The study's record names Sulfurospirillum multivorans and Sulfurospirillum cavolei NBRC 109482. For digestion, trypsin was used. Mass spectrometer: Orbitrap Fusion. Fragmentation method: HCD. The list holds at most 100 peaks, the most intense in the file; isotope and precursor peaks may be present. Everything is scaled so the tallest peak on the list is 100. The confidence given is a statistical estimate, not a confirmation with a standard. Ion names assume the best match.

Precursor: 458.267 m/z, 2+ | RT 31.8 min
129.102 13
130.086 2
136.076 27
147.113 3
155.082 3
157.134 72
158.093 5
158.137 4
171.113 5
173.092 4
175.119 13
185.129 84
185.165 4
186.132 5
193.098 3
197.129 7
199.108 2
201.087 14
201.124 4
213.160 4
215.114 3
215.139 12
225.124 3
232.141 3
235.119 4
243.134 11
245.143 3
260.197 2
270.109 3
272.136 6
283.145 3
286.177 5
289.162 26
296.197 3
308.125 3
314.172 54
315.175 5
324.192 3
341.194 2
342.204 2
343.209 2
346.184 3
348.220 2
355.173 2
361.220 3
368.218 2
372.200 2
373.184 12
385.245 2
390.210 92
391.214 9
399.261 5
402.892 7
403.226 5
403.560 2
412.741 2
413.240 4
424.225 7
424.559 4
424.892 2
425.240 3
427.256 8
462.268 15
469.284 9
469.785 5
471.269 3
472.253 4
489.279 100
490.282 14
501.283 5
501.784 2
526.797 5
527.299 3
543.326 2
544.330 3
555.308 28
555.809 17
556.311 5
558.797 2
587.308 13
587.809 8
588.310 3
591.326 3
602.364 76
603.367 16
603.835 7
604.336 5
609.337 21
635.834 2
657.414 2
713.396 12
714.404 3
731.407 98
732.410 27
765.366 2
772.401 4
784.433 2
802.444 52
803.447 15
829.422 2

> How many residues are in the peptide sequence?
Residue count: 9.

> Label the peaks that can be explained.
175.119 y1, 232.141 y2, 289.162 y3, 390.210 y4, 489.279 y5, 245.143 y5++, 602.364 y6, 731.407 y7, 802.444 y8, 185.129 b2, 314.172 b3, 427.256 b4, 158.093 y1-NH3, 215.114 y2-NH3, 272.136 y3-NH3, 372.200 y4-H2O, 373.184 y4-NH3, 471.269 y5-H2O, 472.253 y5-NH3, 713.396 y7-H2O, 784.433 y8-H2O, 157.134 a2, 286.177 a3, 399.261 a4, 173.092 int(AE-CO), 185.165 int(LV-CO), 201.087 int(AE), 201.124 int(VT), 213.160 int(LV), 215.139 int(EL-CO), 225.124 int(EL-H2O), 243.134 int(EL), 324.192 int(ELV-H2O), 342.204 int(ELV), 413.240 int(AELV), 158.137 a2 M+1, 186.132 b2 M+1, 315.175 b3 M+1, 391.214 y4 M+1, 490.282 y5 M+1, 603.367 y6 M+1, 714.404 y7-H2O M+1, 732.410 y7 M+1, 803.447 y8 M+1

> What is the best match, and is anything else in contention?
LAELVTGGR, 99%

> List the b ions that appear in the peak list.
b2, b3 and b4.

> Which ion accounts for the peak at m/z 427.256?
m/z 427.256 corresponds to b4, i.e. the first 4 residues (LAEL), charge 1+.

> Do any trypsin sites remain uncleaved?
No site was missed.